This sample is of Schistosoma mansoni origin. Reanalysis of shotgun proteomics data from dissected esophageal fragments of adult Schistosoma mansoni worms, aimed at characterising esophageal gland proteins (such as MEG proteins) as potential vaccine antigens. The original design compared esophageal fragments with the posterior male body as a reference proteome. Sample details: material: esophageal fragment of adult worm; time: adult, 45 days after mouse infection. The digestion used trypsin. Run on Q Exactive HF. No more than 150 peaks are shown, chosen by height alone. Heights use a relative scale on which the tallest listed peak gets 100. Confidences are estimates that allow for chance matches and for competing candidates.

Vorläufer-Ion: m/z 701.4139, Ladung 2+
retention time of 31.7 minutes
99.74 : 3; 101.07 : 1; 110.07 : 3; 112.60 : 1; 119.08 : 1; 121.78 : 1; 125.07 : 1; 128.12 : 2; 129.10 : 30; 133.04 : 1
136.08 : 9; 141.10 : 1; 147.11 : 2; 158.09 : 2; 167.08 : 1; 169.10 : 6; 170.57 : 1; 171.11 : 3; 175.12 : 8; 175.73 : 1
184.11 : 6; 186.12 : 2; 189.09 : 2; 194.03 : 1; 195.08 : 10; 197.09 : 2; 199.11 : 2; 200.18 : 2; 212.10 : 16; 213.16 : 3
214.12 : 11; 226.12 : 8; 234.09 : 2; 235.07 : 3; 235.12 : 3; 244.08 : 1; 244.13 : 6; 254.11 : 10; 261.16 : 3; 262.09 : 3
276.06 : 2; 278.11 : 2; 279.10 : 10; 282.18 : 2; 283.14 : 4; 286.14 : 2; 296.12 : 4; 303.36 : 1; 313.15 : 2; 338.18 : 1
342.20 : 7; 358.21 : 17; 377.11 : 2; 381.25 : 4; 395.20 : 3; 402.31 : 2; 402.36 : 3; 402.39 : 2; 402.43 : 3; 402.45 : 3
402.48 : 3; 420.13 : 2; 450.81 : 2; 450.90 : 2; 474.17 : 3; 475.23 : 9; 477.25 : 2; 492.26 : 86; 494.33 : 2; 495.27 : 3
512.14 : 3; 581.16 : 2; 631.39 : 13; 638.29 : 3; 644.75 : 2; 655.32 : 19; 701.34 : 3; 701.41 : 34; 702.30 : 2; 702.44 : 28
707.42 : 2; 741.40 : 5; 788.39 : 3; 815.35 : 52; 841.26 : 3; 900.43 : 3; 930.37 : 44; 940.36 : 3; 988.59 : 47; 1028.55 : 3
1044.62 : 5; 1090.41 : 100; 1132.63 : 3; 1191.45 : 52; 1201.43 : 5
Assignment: LGDKPAIVIHPNK
Confidence in the match: very likely
Monoisotopic mass: 1400.8140 Da; Share of listed intensity explained: 20%; Backbone bonds with an ion: 8 of 12; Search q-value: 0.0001; Protein: Putative p30 dbc protein (G4VSY1); Stretches of unproven order: L1-G2, P5-I7, V8-I9
Peak annotations:
147.11  y1
261.16  y2
358.21  y3
495.27  y4
707.42  y6
988.59  y9
171.11  b2
286.14  b3
1044.62  b10
129.10  y1-H2O
244.13  y2-NH3
701.41  p^2
110.07  immonium H
Probable co-eluting peptide: NPTC(+57.02)DC(+57.02)YPGYR (2+, m/z 701.78): y1 175.12, b2 212.10, b3 313.15, y2 338.18, y3 395.20, y4 492.26, y5 655.32, y6 815.35, y7 930.37, y8 1090.41, y9 1191.45